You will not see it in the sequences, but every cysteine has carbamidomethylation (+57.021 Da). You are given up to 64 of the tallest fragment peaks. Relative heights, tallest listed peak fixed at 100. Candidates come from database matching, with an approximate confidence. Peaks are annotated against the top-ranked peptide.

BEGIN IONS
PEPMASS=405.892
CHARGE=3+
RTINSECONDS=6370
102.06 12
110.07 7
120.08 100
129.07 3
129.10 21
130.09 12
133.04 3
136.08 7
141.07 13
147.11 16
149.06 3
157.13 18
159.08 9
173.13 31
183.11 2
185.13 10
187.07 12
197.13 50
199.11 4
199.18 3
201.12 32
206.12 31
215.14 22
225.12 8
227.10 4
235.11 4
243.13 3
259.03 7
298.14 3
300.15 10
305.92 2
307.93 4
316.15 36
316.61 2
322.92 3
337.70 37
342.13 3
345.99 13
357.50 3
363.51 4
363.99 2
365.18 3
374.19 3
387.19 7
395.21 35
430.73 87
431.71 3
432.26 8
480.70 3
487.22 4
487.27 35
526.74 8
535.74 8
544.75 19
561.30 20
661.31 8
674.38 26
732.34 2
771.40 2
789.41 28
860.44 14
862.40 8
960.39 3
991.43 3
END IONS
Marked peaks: 147.11 is y1; 432.26 is y3; 561.30 is y4; 674.38 is y5; 337.70 is y5^2+; 789.41 is y6; 395.21 is y6^2+; 860.44 is y7; 430.73 is y7^2+; 487.27 is y8^2+; 243.13 is b2; 129.10 is y1-H2O; 130.09 is y1-NH3; 771.40 is y6-H2O; 225.12 is b2-H2O; 102.06 is a1; 215.14 is a2; 157.13 is LA-CO internal; 159.08 is AD-CO internal; 185.13 is LA internal; 187.07 is AD internal; 300.15 is LAD internal
Assignment: ELLADLEREK
Probability correct: 99%
Modifications: none
Calculated mass: 1214.6507 Da
Cleavages seen: 7 of 9
Source protein: ATP-dependent DNA helicase Q5 (RECQL5, O94762)
Location: 111-120
Protein's organism: Homo sapiens
Neutral mass: 1214.654 Da
Order not fixed by the main ion series: E1-L2, R8-E9

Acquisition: The origin of the sample is Homo sapiens. Recorded for this sample: material: colorectal tissue, microdissected cells (FFPE); clinical group: normal mucosa. The enzyme used for digestion was trypsin. Fragmentation used: HCD.